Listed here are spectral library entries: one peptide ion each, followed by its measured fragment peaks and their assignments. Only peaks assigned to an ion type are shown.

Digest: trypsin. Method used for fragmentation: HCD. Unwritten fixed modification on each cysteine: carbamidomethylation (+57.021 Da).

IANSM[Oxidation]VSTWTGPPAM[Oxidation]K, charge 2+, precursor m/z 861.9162
129.10 (rel. 999) "y(1)-H2O"
130.09 (rel. 75) "y(1)-NH3"
147.11 (rel. 303) "y(1)"
157.13 (rel. 117) "a(2)"
185.13 (rel. 242) "b(2)"
294.15 (rel. 196) "y(2)"
299.17 (rel. 227) "b(3)"
334.14 (rel. 69) "int. SM[Oxidation]V"
349.12 (rel. 264) "int. NSM[Oxidation]"
365.19 (rel. 65) "y(3)"
398.24 (rel. 58) "y(4)-CH4SO"
420.15 (rel. 61) "int. ANSM[Oxidation]"
462.24 (rel. 255) "y(4)"
495.29 (rel. 381) "y(5)-CH4SO"
533.24 (rel. 83) "b(5)"
552.32 (rel. 493) "y(6)-CH4SO"
559.29 (rel. 733) "y(5)"
616.31 (rel. 600) "y(6)"
653.36 (rel. 302) "y(7)-CH4SO"
717.36 (rel. 385) "y(7)"
839.44 (rel. 109) "y(8)-CH4SO"
903.44 (rel. 236) "y(8)"
940.49 (rel. 118) "y(9)-CH4SO"
1004.49 (rel. 114) "y(9)"
1027.52 (rel. 602) "y(10)-CH4SO"
1091.52 (rel. 551) "y(10)"
1126.59 (rel. 289) "y(11)-CH4SO"
1190.59 (rel. 232) "y(11)"
Reliability: confident

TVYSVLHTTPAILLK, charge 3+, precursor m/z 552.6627
110.07 (rel. 76) "imm. H"
129.10 (rel. 204) "y(1)-H2O"
130.09 (rel. 72) "y(1)-NH3"
136.08 (rel. 158) "imm. Y"
147.11 (rel. 123) "y(1)"
169.10 (rel. 18) "int. PA"
173.13 (rel. 999) "a(2)"
183.11 (rel. 13) "b(2)-H2O"
185.17 (rel. 16) "int. VL-CO"
187.11 (rel. 24) "int. SV"
187.14 (rel. 19) "y(3)++"
199.18 (rel. 66) "int. IL-CO"
201.12 (rel. 147) "b(2)"
213.16 (rel. 14) "int. VL"
223.11 (rel. 19) "int. YS-CO"
223.16 (rel. 15) "int. LH-CO"
227.18 (rel. 41) "int. IL"
233.09 (rel. 34) "int. YS-H2O"
239.11 (rel. 16) "int. HT"
242.19 (rel. 35) "y(2)-H2O"
251.10 (rel. 37) "int. YS"
251.15 (rel. 45) "int. LH"
260.20 (rel. 83) "y(2)"
282.18 (rel. 25) "int. PAI"
332.16 (rel. 112) "int. VYS-H2O"
350.17 (rel. 31) "int. VYS"
373.28 (rel. 50) "y(3)"
395.27 (rel. 27) "int. PAIL"
486.37 (rel. 18) "y(4)"
488.30 (rel. 46) "y(9)-H2O++"
497.31 (rel. 46) "y(9)++"
508.35 (rel. 13) "int. PAILL"
654.45 (rel. 73) "y(6)"
728.43 (rel. 31) "y(13)++"
755.50 (rel. 49) "y(7)"
856.55 (rel. 85) "y(8)"
975.60 (rel. 19) "y(9)-H2O"
993.61 (rel. 77) "y(9)"
1106.69 (rel. 30) "y(10)"
Reliability: confident

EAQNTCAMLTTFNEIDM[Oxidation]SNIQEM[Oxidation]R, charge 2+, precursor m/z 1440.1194
175.12 (rel. 250) "y(1)"
216.10 (rel. 166) "int. NT"
311.14 (rel. 212) "b(3)-H2O"
322.15 (rel. 415) "y(2)"
329.15 (rel. 206) "b(3)"
363.12 (rel. 143) "int. CAM"
387.20 (rel. 214) "y(3)-CH4SO"
451.20 (rel. 178) "y(3)"
515.26 (rel. 644) "y(4)-CH4SO"
526.22 (rel. 999) "b(5)-H2O"
544.24 (rel. 265) "b(5)"
579.26 (rel. 825) "y(4)"
686.25 (rel. 187) "b(6)-H2O"
692.34 (rel. 202) "y(5)"
742.38 (rel. 199) "y(6)-CH4SO"
757.29 (rel. 532) "b(7)-H2O"
758.28 (rel. 237) "b(7)-NH3"
775.31 (rel. 215) "b(7)"
829.42 (rel. 269) "y(7)-CH4SO"
888.33 (rel. 237) "b(8)-H2O"
889.32 (rel. 457) "b(8)-NH3"
893.41 (rel. 252) "y(7)"
906.34 (rel. 216) "b(8)"
976.45 (rel. 253) "y(8)-CH4SO"
1040.45 (rel. 246) "y(8)"
1091.48 (rel. 613) "y(9)-CH4SO"
1155.47 (rel. 602) "y(9)"
1204.56 (rel. 448) "y(10)-CH4SO"
1268.56 (rel. 399) "y(10)"
1447.64 (rel. 456) "y(12)-CH4SO"
1511.65 (rel. 155) "y(12)"
1695.76 (rel. 160) "y(14)-CH4SO"
1796.81 (rel. 501) "y(15)-CH4SO"
Reliability: confident

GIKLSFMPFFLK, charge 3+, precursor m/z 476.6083
104.05 (rel. 647) "imm. M"
120.08 (rel. 716) "imm. F"
129.10 (rel. 778) "y(1)-H2O"
130.09 (rel. 98) "y(1)-NH3"
143.12 (rel. 201) "a(2)"
147.11 (rel. 321) "y(1)"
171.11 (rel. 72) "b(2)"
242.19 (rel. 51) "y(2)-H2O"
260.20 (rel. 352) "y(2)"
326.20 (rel. 71) "y(5)++"
392.20 (rel. 899) "int. PFF"
394.28 (rel. 62) "b(4)-H2O"
407.27 (rel. 418) "y(3)"
505.28 (rel. 68) "int. PFFL"
554.33 (rel. 391) "y(4)"
618.39 (rel. 52) "a(6)"
628.38 (rel. 171) "b(6)-H2O"
646.39 (rel. 411) "b(6)"
651.39 (rel. 999) "y(5)"
Reliability: confident